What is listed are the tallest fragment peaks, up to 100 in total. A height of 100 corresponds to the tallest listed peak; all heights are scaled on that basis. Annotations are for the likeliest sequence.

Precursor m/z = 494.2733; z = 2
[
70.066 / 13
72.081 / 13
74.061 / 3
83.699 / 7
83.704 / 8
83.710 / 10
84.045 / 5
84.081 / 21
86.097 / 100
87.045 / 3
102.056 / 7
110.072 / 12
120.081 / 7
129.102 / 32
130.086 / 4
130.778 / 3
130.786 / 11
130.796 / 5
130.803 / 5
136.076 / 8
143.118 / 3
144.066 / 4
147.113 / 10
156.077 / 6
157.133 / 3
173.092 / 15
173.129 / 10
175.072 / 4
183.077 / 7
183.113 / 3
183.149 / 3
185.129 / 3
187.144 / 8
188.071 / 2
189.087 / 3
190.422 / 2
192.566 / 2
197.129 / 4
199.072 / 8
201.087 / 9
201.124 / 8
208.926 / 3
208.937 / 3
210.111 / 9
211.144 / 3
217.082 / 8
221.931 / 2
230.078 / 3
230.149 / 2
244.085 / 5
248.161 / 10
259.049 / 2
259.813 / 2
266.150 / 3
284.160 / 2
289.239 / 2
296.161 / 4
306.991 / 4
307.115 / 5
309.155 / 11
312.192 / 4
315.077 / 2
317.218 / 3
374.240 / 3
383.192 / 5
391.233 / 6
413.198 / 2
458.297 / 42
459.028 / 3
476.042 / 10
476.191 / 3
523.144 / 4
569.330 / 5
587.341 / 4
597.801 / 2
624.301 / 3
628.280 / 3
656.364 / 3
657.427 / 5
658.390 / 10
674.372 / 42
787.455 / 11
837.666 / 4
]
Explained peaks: 147.113 y1 +K; 248.161 y2 +T; 458.297 y4 +PL; 587.341 y5 +E; 674.372 y6 +S; 787.455 y7 +L; 201.087 b2 +EA; 129.102 y1-H2O; 130.086 y1-NH3; 230.149 y2-H2O; 569.330 y5-H2O; 656.364 y6-H2O; 183.077 b2-H2O; 296.161 b3-H2O; 383.192 b4-H2O; 102.056 a1; 173.092 a2; 157.133 int AL-CO; 173.129 int LS-CO; 183.113 int LS-H2O; 183.149 int PL-CO; 185.129 int AL; 189.087 int SE-CO; 199.072 int SE-H2O; 201.124 int LS; 211.144 int PL; 217.082 int SE; 312.192 int PLT; 70.066 immonium P; 74.061 immonium T; 84.045 immonium E-H2O; 84.081 immonium K-NH3; 86.097 immonium L/I
Likeliest peptide: EALSEPLTK
Match probability: 99%
Alternative assignments: n/a
PTMs: none
Elemental formula: C43H74N10O16
Calculated mass: 986.5284 Da
Precursor mass error: +3.7 ppm
Share of listed intensity explained: 63%
Backbone bonds with an ion: 6 of 8
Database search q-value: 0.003
Source protein: Calpain-7 (CAPN7, Q9Y6W3)
Precursor neutral mass: 986.532 Da

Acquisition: Origin (species): Homo sapiens. The study sought tumor-specific antigens for an anti-leukemia vaccine by deep profiling of MHC class I-presented peptides from primary acute myeloid leukemia samples of 19 patients. Immunopeptidomes were searched against personalized canonical proteomes derived from each patient's RNA sequencing. One patient sample was expanded as a xenograft tumor in immunodeficient mice. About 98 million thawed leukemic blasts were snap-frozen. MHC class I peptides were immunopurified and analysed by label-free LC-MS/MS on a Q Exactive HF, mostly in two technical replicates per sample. Recorded for this sample: material: leukemic blasts; clinical group: acute myeloid leukemia; extract: MHC class I peptides. No enzymatic digestion preceded the measurement of these peptides. Instrument of acquisition: Q Exactive HF.